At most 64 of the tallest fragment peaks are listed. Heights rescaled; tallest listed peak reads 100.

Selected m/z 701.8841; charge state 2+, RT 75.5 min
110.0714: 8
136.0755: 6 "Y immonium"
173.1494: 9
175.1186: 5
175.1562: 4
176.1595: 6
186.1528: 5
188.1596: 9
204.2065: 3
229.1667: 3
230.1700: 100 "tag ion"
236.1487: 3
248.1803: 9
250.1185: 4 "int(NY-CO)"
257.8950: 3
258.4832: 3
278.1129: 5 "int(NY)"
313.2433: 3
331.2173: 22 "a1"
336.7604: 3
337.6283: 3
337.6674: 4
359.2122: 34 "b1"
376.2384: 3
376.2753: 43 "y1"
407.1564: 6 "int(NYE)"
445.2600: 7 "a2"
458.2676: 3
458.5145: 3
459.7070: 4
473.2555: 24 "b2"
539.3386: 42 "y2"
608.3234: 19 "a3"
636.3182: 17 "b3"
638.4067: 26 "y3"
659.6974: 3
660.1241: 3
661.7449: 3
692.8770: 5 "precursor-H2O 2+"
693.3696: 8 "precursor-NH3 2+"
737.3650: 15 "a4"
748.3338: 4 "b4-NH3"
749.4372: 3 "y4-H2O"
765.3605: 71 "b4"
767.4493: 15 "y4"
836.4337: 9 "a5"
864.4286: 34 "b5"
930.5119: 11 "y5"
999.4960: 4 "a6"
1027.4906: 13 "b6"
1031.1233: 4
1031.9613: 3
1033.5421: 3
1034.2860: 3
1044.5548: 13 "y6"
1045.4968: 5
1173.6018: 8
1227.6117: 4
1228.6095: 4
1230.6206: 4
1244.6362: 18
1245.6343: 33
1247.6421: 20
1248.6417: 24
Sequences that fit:
* [+229.1629]-ENYEVYK[+229.1629] (prob. 99%)
Formula: C59[13C]8H101N11[15N]2O19
Calculated monoisotopic mass: 1401.7546 Da
Intensity explained: 70%
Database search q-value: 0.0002
Organism: Mus musculus
Measured neutral mass: 1401.754 Da

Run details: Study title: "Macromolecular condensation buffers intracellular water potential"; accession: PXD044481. The sample under study is from Mus musculus. Conditions of this sample: material: primary lung fibroblasts; tmt channels: control, hypoosmotic, hyperosmotic, low temperature, high temperature (duplicates) mixed in one run. Protein digestion was performed with trypsin. How were the spectra acquired? On Q Exactive, using HCD.